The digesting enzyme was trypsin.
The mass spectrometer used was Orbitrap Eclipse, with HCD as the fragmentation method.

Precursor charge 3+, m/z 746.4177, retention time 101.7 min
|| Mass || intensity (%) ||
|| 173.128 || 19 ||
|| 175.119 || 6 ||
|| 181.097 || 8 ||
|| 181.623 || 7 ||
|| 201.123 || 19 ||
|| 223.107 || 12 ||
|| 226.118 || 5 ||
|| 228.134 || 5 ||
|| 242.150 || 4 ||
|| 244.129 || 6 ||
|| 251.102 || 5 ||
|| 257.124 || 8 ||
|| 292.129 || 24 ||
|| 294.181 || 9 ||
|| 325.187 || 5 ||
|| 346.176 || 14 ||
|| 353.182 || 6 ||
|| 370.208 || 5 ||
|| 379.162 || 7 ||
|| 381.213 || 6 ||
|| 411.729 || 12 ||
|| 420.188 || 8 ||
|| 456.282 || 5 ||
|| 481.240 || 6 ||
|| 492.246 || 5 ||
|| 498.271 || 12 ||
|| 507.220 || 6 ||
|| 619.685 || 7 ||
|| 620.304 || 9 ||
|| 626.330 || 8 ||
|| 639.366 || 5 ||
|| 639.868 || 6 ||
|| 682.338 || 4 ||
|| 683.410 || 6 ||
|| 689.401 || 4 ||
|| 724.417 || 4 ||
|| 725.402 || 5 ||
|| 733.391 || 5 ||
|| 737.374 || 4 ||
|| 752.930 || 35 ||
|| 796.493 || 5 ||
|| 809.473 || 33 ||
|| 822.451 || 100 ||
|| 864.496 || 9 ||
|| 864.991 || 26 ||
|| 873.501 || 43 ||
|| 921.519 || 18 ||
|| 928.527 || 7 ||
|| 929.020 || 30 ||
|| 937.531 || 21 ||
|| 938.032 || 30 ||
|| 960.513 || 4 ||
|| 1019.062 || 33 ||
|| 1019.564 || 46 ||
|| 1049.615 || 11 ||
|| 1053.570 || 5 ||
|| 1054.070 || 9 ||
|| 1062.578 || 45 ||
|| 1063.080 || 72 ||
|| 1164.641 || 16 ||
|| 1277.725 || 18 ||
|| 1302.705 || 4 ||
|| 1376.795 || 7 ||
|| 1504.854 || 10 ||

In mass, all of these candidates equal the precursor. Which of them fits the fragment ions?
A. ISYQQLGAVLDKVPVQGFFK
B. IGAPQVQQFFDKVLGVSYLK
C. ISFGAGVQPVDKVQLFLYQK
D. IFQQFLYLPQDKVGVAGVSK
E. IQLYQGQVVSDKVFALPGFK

A, which is ISYQQLGAVLDKVPVQGFFK. b and y ion matches: 25 for A, 3 for B, 3 for C, 2 for D and 3 for E.

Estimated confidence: secure
What each peak is:
ion	m/z
y7+	822.451
y19++ M+1	1063.080
y18++ M+1	1019.564
y19++	1062.578
y16++	873.501
y14++	752.930
y15++	809.473
y18++	1019.062
y17++ M+1	938.032
y17-NH3++	929.020
y16-NH3++	864.991
int. YQ	292.129
y17++	937.531
b2+	201.123
a2+	173.128
y8+	921.519
y11+	1277.725
y10+	1164.641
b3-H2O+	346.176
int. SY-CO	223.107
y7++	411.729
y4+	498.271
y9+	1049.615
y14+	1504.854
y2+	294.181
y19-NH3++	1054.070
b5+	620.304
y16-H2O++	864.496
int. QQ	257.124
y5+	626.330
int. YQQ	420.188
y12+	1376.795
y17-H2O++	928.527
int. SYQ	379.162
y4-NH3+	481.240
int. DK	244.129
int. SYQQ	507.220
y11++ M+1	639.868
int. SY	251.102
int. PVQ	325.187
b4+	492.246
int. VQ	228.134
y19-H2O++	1053.570
b6+	733.391
int. QQL	370.208
y6+	725.402
int. VLDK	456.282
y11++	639.366
y13++	724.417
b9+	960.513
int. QL	242.150